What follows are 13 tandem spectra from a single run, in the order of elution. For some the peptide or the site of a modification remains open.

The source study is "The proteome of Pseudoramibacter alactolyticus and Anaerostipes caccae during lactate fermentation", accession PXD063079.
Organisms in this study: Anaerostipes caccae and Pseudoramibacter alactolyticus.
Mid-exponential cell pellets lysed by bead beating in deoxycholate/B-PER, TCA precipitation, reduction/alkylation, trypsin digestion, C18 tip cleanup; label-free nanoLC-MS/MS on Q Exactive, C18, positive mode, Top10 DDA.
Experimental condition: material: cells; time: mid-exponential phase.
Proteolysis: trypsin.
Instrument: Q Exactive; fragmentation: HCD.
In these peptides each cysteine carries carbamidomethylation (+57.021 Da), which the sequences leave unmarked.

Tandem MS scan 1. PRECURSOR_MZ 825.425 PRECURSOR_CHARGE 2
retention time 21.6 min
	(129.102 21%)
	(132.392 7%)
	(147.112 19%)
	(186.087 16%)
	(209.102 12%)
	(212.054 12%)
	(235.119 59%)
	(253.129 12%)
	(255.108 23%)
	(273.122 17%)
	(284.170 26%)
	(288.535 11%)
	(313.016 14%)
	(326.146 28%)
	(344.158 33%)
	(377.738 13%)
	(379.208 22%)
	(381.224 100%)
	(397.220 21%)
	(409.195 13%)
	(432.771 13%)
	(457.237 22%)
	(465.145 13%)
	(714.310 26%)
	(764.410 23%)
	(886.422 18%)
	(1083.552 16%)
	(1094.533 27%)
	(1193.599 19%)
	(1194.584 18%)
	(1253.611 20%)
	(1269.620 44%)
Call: ANSAIVH(ox)AGFDAVPHK
Match confidence: 45%
Next best: ANSAIVHAGFDAVP(ox)HK (confidence 15%)
The site of the modification is ambiguous.
Marked peaks, assuming the first: 129.102 (y1-H2O), 147.112 (y1), 186.087 (b2), 235.119 (internal PH), 253.129 (internal VH(ox)), 255.108 (b3-H2O), 273.122 (b3), 284.170 (y2), 326.146 (b4-H2O), 344.158 (b4), 381.224 (y3), 457.237 (b5), 1094.533 (y10), 1193.599 (y11), 1269.620 (b13)

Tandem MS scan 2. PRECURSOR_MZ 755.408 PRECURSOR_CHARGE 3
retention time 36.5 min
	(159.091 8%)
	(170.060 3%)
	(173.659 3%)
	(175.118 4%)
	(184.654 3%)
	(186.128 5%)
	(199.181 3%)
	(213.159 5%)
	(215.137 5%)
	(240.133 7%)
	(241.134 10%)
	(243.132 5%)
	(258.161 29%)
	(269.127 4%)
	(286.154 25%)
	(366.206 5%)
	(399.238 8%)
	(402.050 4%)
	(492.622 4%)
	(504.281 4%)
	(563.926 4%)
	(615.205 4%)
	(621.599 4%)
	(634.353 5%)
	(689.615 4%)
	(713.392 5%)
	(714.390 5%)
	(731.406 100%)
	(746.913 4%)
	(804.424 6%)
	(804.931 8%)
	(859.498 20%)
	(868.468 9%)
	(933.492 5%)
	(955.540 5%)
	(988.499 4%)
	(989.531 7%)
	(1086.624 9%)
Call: WVIEKN(deam)GSVYNLKPASSLTR as its M+1 isotope
Match confidence: 90%
Next best: none
Formula: C102H163N27O31
Calculated mass: 2262.2008 Da
Share of listed intensity explained: 77%
Bond coverage: 10 of 19
Taxon: Pseudoramibacter alactolyticus
Marked peaks: 159.091 (immonium W), 175.118 (y1), 213.159 (internal VI), 215.137 (internal LT), 243.132 (internal IE), 258.161 (a2), 286.154 (b2), 366.206 (y7++), 399.238 (b3), 634.353 (y6), 713.392 (y7-H2O), 714.390 (y7-H2O iso1), 731.406 (y7), 746.913 (y14++), 804.424 (y15++), 804.931 (y15++ iso1), 859.498 (y8), 868.468 (y16++), 989.531 (y18++), 1086.624 (y10)

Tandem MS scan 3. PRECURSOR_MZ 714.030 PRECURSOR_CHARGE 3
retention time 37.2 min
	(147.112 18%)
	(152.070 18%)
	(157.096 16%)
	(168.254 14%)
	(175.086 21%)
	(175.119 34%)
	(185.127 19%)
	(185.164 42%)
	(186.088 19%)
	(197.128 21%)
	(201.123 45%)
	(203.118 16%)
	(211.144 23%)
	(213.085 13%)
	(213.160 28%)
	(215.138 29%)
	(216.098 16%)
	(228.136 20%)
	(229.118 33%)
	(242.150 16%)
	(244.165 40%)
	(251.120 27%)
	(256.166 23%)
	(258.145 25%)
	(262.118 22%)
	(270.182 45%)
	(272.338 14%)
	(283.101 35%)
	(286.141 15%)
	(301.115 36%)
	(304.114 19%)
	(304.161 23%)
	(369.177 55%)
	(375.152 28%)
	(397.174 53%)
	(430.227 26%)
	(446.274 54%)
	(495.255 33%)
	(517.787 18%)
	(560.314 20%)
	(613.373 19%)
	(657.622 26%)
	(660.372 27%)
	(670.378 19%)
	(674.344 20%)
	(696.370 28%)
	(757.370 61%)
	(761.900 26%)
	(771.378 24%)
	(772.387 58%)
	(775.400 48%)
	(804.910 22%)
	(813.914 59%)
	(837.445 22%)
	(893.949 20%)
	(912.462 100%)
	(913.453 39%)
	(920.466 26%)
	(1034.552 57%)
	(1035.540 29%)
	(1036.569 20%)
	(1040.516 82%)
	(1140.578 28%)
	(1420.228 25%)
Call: QGDLVLSTDAVQHDVDVTAR as its M+1 isotope
Match confidence: 99%
Next best: none
Formula: C89H147N27O34
Calculated mass: 2138.0604 Da
Share of listed intensity explained: 40%
Bond coverage: 10 of 19
Taxon: Pseudoramibacter alactolyticus
Marked peaks: 175.119 (y1), 186.088 (b2), 283.101 (b3-H2O), 286.141 (internal GDL), 301.115 (b3), 304.114 (internal STD), 375.152 (internal STDA), 397.174 (b4-NH3), 446.274 (y4), 495.255 (b5-H2O), 660.372 (y6), 674.344 (b13-NH3++), 696.370 (b7-NH3), 757.370 (y14++), 775.400 (y7), 804.910 (y15-H2O++), 813.914 (y15++), 912.462 (y8), 1040.516 (y9)

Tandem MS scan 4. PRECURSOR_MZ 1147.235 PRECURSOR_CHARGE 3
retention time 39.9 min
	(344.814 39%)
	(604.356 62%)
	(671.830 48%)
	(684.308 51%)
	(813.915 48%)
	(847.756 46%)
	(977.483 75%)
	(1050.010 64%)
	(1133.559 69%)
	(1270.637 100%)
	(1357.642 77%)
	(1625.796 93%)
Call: EAPGTHGMSIFLVEKDTPGLSHGVEEDKMGIR as its M+2 isotope
Match confidence: 60%
Next best: none
Marked peaks: 604.356 (y5), 977.483 (y8), 1133.559 (y10), 1270.637 (y11), 1357.642 (y12)

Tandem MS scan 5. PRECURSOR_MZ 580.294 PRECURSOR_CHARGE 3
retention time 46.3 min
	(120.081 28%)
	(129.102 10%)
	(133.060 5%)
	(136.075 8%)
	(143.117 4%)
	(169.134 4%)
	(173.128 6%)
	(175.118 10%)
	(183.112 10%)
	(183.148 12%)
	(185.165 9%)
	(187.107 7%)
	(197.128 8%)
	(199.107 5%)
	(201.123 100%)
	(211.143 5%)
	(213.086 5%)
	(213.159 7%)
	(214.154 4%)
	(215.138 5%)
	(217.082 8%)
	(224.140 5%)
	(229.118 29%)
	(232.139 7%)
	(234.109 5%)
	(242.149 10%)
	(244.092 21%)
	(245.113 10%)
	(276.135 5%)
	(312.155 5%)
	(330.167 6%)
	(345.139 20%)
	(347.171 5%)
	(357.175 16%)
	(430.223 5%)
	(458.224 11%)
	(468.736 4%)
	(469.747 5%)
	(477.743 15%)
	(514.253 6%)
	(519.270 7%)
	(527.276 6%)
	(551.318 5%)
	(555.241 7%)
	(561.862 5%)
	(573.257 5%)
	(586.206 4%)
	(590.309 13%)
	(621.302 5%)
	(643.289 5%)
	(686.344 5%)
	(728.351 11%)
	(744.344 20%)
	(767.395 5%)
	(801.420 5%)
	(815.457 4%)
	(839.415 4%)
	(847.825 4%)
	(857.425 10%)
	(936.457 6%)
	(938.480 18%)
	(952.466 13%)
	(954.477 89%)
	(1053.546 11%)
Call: DLTDQIVPITEHW(ox)R
Match confidence: 50%
Next best: DLTDQIVPITEH(ox)WR (confidence 25%)
The site of the modification is ambiguous.
Marked peaks, assuming the first: 169.134 (internal VP-CO), 175.118 (y1), 183.148 (internal PI-CO), 185.165 (internal IV-CO), 197.128 (internal VP), 201.123 (a2), 211.143 (internal PI), 213.159 (internal IV), 214.154 (internal QI-CO), 215.138 (internal LT), 217.082 (internal TD), 229.118 (b2), 242.149 (internal QI), 244.092 (internal DQ), 312.155 (b3-H2O), 330.167 (b3), 345.139 (internal TDQ), 357.175 (internal DQI), 458.224 (internal LTDQ), 468.736 (y7-H2O++), 477.743 (y7++), 514.253 (y3), 527.276 (y8++), 555.241 (b5-H2O), 573.257 (b5), 643.289 (y4), 686.344 (b6), 744.344 (y5), 767.395 (b7-H2O), 839.415 (y6-H2O), 857.425 (y6), 936.457 (y7-H2O), 954.477 (y7), 1053.546 (y8)

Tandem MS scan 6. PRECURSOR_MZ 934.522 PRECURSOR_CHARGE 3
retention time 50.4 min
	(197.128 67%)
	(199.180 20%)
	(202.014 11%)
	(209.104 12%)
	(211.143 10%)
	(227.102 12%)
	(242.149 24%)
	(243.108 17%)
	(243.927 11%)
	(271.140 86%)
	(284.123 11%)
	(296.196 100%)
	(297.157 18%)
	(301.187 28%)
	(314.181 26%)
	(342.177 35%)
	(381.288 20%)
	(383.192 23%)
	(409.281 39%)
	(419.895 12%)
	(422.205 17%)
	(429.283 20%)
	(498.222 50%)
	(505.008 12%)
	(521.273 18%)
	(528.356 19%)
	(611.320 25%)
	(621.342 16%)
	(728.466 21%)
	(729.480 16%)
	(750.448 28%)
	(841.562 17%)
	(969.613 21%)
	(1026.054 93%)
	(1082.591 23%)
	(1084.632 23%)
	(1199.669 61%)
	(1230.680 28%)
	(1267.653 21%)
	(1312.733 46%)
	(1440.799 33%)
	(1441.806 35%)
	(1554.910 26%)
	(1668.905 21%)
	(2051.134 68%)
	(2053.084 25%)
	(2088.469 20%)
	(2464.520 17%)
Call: VGNAPVVIPEGVDIQIDDQIVTVKGPK as its M+1 isotope
Match confidence: 99%
Next best: none
Formula: C125H210N32O40
Calculated mass: 2799.5382 Da
Share of listed intensity explained: 78%
Bond coverage: 15 of 26
Taxon: Pseudoramibacter alactolyticus
Marked peaks: 197.128 (internal PV), 211.143 (internal IP), 227.102 (internal PE), 242.149 (internal IQ), 243.108 (internal GNA), 271.140 (b3), 284.123 (internal PEG), 296.196 (internal PVV), 301.187 (y3), 314.181 (a4), 342.177 (b4), 383.192 (internal PEGV), 409.281 (internal PVVI), 422.205 (b5-NH3), 429.283 (y4), 498.222 (internal PEGVD), 521.273 (b6-NH3), 528.356 (y5), 728.466 (y7), 750.448 (b8), 841.562 (y8), 969.613 (y9), 1026.054 (y19++), 1082.591 (y20++), 1084.632 (y10), 1199.669 (y11), 1312.733 (y12), 1440.799 (y13), 1441.806 (y13 iso1), 1668.905 (y15), 2051.134 (y19)

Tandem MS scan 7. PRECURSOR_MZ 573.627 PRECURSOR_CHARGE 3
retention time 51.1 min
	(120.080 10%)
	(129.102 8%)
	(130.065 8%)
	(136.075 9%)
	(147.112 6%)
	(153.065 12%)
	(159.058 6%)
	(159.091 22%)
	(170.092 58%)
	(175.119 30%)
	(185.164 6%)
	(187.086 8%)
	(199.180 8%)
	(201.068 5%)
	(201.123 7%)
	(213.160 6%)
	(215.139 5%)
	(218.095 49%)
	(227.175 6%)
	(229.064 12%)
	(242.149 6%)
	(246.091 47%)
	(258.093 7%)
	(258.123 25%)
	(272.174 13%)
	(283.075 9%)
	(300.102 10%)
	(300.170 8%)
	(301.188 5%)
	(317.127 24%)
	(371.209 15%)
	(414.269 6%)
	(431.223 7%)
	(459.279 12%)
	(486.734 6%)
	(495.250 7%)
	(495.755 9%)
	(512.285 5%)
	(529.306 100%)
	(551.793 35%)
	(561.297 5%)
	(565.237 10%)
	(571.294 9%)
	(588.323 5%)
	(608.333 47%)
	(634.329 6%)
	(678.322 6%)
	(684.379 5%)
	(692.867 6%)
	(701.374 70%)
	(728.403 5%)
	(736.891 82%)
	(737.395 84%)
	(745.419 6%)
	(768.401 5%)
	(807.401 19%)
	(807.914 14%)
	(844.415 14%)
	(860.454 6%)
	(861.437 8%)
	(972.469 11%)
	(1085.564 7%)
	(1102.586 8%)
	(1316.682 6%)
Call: NMAWLLQCIEAGRR as its M+1 isotope
Match confidence: 99%
Next best: none
Formula: C73H120N24O20S2
Calculated mass: 1716.8552 Da
Share of listed intensity explained: 65%
Bond coverage: 9 of 13
Taxon: Pseudoramibacter alactolyticus
Marked peaks: 159.091 (immonium W), 175.119 (y1), 199.180 (internal LL-CO), 218.095 (a2), 227.175 (internal LL), 229.064 (b2-NH3), 242.149 (internal LQ), 246.091 (b2), 258.123 (internal AW), 272.174 (internal WL-CO), 300.102 (b3-NH3), 300.170 (internal WL), 317.127 (b3), 371.209 (internal AWL), 431.223 (y7++), 459.279 (y4), 486.734 (y8-NH3++), 495.250 (y8++), 495.755 (y8++ iso1), 551.793 (y9++), 571.294 (y5-NH3), 588.323 (y5), 608.333 (y10++), 684.379 (y6-NH3), 692.867 (y11-NH3++), 701.374 (y11++), 736.891 (y12++), 737.395 (y12++ iso1), 844.415 (y7-NH3), 861.437 (y7), 972.469 (y8-NH3), 1102.586 (y9)

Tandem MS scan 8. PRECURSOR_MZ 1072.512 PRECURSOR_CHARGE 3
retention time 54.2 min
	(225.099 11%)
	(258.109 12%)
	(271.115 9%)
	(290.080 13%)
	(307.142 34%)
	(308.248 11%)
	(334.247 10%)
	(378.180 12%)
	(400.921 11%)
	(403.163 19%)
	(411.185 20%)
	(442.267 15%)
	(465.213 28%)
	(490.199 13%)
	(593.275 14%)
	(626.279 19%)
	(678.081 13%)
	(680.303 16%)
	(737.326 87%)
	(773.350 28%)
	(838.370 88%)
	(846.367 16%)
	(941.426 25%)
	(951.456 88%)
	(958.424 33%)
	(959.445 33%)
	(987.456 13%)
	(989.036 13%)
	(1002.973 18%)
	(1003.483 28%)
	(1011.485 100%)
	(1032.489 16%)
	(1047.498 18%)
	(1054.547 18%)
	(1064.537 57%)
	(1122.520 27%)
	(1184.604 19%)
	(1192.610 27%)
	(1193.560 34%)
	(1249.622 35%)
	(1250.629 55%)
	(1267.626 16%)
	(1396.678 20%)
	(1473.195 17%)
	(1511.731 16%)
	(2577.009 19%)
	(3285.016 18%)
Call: AADVSLCELYAPPSETNFGGALLTGSQSACK as its M+1 isotope
Match confidence: 98%
Next best: none
Formula: C137H216N36O49S2
Calculated mass: 3213.4958 Da
Share of listed intensity explained: 76%
Bond coverage: 17 of 30
Taxon: Pseudoramibacter alactolyticus
Marked peaks: 258.109 (b3), 290.080 (internal CE), 307.142 (y2), 378.180 (y3), 403.163 (internal LCE), 411.185 (internal PPSE), 465.213 (y4), 490.199 (internal SLCE), 593.275 (y5), 626.279 (internal PPSETN), 680.303 (y6), 737.326 (y7), 838.370 (y8), 846.367 (b8), 941.426 (b9-H2O), 951.456 (y9), 959.445 (b9), 1002.973 (y20-NH3++), 1003.483 (y20-NH3++ iso1), 1011.485 (y20++), 1047.498 (y10-NH3), 1064.537 (y10), 1122.520 (b10), 1192.610 (y12), 1193.560 (b11), 1249.622 (y13), 1250.629 (y13 iso1), 1396.678 (y14)

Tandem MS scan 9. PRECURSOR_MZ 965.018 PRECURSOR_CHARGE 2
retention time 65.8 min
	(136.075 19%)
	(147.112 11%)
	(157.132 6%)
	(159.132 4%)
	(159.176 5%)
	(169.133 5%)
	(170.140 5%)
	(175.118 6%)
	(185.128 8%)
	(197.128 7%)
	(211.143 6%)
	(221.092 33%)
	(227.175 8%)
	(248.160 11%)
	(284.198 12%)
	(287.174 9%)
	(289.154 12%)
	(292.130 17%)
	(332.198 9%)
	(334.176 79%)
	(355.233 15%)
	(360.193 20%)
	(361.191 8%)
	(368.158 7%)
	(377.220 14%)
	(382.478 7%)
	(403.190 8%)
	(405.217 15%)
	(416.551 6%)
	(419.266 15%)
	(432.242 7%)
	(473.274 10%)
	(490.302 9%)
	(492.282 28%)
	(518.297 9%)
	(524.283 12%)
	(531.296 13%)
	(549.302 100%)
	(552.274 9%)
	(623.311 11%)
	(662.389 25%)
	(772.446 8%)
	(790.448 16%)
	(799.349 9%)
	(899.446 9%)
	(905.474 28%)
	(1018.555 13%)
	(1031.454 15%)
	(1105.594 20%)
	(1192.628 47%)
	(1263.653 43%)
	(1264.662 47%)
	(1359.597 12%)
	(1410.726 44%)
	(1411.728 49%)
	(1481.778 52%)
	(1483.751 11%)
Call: YGLIAFASSLDQIGPFTK as its M+1 isotope
Match confidence: 99%
Next best: none
Formula: C91H138N20O26
Calculated mass: 1927.0091 Da
Share of listed intensity explained: 74%
Bond coverage: 15 of 17
Taxon: Pseudoramibacter alactolyticus
Marked peaks: 136.075 (immonium Y), 147.112 (y1), 157.132 (internal IA-CO), 185.128 (internal IA), 221.092 (b2), 227.175 (internal LI), 248.160 (y2), 284.198 (internal GLI), 332.198 (internal IAF), 334.176 (b3), 355.233 (internal GLIA), 377.220 (y3-H2O), 490.302 (a5), 492.282 (y4), 518.297 (b5), 531.296 (y5-H2O), 549.302 (y5), 662.389 (y6), 790.448 (y7), 905.474 (y8), 1018.555 (y9), 1105.594 (y10), 1192.628 (y11), 1263.653 (y12), 1264.662 (y12 iso1), 1410.726 (y13), 1411.728 (y13 iso1), 1481.778 (y14)

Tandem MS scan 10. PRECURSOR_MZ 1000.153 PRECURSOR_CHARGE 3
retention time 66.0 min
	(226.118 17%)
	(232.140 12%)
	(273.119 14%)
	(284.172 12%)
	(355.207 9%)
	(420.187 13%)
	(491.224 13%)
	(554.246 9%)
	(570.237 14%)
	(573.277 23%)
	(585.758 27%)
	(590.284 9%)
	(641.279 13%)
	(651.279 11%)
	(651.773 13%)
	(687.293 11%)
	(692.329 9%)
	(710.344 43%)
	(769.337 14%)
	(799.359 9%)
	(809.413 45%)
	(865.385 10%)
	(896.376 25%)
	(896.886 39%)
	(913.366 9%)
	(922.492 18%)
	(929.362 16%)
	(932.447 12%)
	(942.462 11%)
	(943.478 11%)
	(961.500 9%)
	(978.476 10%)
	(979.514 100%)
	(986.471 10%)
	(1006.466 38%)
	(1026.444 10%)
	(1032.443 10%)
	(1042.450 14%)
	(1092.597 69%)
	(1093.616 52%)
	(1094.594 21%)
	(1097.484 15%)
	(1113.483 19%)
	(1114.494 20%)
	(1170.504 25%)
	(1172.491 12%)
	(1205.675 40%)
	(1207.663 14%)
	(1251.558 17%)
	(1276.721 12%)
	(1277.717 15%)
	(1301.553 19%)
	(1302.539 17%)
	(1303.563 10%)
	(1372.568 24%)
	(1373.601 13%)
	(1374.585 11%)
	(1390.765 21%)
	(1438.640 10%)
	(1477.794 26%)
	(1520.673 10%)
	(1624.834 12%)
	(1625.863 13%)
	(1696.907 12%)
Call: AVM(ox)HDAQCLAGMAFSNALLGIVHSMAHK as its M+2 isotope
Match confidence: 85%
Next best: AVMH(ox)DAQCLAGMAFSNALLGIVHSMAHK as its M+2 isotope (confidence 10%)
The site of the modification is ambiguous.
Formula: C128H206N38O37S4
Calculated mass: 2995.4289 Da
Share of listed intensity explained: 60%
Bond coverage: 21 of 27
Taxon: Pseudoramibacter alactolyticus
Marked peaks, assuming the first: 273.119 (internal SNA), 284.172 (y2), 355.207 (y3), 420.187 (internal AFSN), 570.237 (b5), 573.277 (y5), 585.758 (b11++), 641.279 (b6), 651.279 (b12++), 692.329 (y6-H2O), 710.344 (y6), 769.337 (b7), 809.413 (y7), 896.376 (b17++), 922.492 (y8), 929.362 (b8), 961.500 (y9-H2O), 979.514 (y9), 1042.450 (b9), 1092.597 (y10), 1113.483 (b10), 1114.494 (b10 iso1), 1170.504 (b11), 1205.675 (y11), 1276.721 (y12), 1277.717 (y12 iso1), 1301.553 (b12), 1372.568 (b13), 1390.765 (y13), 1477.794 (y14), 1624.834 (y15)

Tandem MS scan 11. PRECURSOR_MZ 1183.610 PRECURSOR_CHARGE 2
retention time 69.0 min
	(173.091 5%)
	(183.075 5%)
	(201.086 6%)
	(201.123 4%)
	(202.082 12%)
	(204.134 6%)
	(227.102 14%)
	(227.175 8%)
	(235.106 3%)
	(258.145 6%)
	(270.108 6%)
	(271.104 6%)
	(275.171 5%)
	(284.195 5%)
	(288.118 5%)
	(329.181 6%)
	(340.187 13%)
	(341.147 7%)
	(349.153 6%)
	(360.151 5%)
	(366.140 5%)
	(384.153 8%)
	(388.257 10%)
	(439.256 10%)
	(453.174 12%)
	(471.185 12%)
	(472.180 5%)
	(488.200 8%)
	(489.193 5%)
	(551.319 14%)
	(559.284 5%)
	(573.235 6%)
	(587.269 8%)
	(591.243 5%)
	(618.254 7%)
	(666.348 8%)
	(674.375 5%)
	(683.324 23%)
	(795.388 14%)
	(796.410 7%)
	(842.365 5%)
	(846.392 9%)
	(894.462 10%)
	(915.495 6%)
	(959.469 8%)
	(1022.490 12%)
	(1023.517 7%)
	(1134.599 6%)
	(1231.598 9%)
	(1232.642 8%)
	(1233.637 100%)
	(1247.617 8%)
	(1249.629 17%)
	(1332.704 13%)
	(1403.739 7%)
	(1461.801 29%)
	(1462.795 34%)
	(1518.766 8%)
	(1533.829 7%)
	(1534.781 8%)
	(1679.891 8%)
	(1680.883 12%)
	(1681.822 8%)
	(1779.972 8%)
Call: DATAEVVFAPTFVN(deam)LTAAVEATK
Match confidence: 65%
Next best: none
Marked peaks: 270.108 (b3-H2O), 288.118 (b3), 341.147 (b4-H2O), 488.200 (b5), 587.269 (b6), 674.375 (y13-H2O++), 1231.598 (b12-H2O), 1249.629 (b12), 1462.795 (y14), 1533.829 (y15), 1680.883 (y16), 1779.972 (y17)

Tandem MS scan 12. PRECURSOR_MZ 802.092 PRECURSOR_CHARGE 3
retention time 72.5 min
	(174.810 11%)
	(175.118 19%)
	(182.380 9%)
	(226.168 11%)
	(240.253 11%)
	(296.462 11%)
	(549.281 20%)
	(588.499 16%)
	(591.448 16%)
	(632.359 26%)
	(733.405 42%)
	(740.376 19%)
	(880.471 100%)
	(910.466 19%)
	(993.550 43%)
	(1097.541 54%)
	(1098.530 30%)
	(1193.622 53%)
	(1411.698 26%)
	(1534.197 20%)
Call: SMTGHLLGATGAIEAIFTLCALR as its M+1 isotope
Match confidence: 90%
Next best: none
Formula: C105H175N29O31S2
Calculated mass: 2402.2450 Da
Share of listed intensity explained: 67%
Bond coverage: 8 of 22
Taxon: Pseudoramibacter alactolyticus
Marked peaks: 175.118 (y1), 549.281 (b12++), 632.359 (y5), 733.405 (y6), 740.376 (b7), 880.471 (y7), 993.550 (y8), 1097.541 (b12), 1193.622 (y10)

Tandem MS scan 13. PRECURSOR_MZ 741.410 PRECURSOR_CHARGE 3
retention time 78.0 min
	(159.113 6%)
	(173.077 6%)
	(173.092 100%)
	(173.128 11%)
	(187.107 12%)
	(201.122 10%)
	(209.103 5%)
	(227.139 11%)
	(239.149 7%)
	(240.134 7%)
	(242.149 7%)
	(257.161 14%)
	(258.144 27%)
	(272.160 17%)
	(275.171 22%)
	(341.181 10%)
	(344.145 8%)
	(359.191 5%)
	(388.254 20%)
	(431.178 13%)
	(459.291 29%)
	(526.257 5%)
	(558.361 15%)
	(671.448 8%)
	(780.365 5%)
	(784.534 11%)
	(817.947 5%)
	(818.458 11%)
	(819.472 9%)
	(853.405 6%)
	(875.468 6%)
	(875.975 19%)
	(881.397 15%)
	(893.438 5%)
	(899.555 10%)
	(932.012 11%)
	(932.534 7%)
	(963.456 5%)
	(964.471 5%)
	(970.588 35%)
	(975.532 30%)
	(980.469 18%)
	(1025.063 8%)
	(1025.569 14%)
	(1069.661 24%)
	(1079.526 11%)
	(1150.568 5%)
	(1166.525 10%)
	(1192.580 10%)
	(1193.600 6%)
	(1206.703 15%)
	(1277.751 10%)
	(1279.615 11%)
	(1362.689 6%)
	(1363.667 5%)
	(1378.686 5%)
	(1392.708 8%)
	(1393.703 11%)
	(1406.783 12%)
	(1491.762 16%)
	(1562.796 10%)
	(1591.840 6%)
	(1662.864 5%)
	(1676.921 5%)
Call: TAVSLDDIEAHVADLLVAIQK as its M+1 isotope
Match confidence: 99%
Next best: none
Formula: C98H165N25O33
Calculated mass: 2220.2002 Da
Share of listed intensity explained: 69%
Bond coverage: 17 of 20
Taxon: Pseudoramibacter alactolyticus
Marked peaks: 159.113 (internal VS-CO), 173.092 (b2), 173.128 (internal SL-CO), 187.107 (internal VS), 201.122 (internal SL), 209.103 (internal AH), 242.149 (internal IQ), 257.161 (y2-H2O), 258.144 (y2-NH3), 272.160 (b3), 275.171 (y2), 341.181 (b4-H2O), 344.145 (internal LDD), 359.191 (b4), 388.254 (y3), 431.178 (internal SLDD), 459.291 (y4), 558.361 (y5), 671.448 (y6), 784.534 (y7), 817.947 (y15++), 875.468 (y16++), 875.975 (y16++ iso1), 899.555 (y8), 932.012 (y17++), 970.588 (y9), 975.532 (y18++), 1025.063 (y19++), 1025.569 (y19++ iso1), 1069.661 (y10), 1206.703 (y11), 1277.751 (y12), 1406.783 (y13)